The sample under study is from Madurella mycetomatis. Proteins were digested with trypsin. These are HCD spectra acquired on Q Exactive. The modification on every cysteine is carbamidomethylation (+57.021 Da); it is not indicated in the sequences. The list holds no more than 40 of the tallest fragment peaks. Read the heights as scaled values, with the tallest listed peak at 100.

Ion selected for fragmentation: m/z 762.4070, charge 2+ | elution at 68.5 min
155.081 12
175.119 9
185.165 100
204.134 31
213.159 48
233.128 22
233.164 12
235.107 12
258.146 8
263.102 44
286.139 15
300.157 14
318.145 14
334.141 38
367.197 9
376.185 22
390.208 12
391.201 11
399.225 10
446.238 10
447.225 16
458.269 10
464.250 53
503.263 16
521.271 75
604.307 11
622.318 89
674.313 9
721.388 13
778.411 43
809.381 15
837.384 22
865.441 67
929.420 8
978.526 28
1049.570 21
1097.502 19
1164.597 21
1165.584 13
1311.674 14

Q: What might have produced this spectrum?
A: VLFDALSGVTGPYGK
Est. probability: 99%

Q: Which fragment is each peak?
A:
m/z 204.13: y2
m/z 367.20: y3
m/z 464.25: y4
m/z 521.27: y5
m/z 622.32: y6
m/z 721.39: y7
m/z 778.41: y8
m/z 865.44: y9
m/z 978.53: y10
m/z 1049.57: y11
m/z 1164.60: y12
m/z 213.16: b2
m/z 446.24: y4-H2O
m/z 447.23: y4-NH3
m/z 604.31: y6-H2O
m/z 185.17: a2
m/z 155.08: int. GP
m/z 235.11: int. FD-CO
m/z 258.15: int. LSG
m/z 263.10: int. FD
m/z 300.16: int. DAL
m/z 318.15: int. GPY
m/z 334.14: int. FDA
m/z 376.19: int. LFD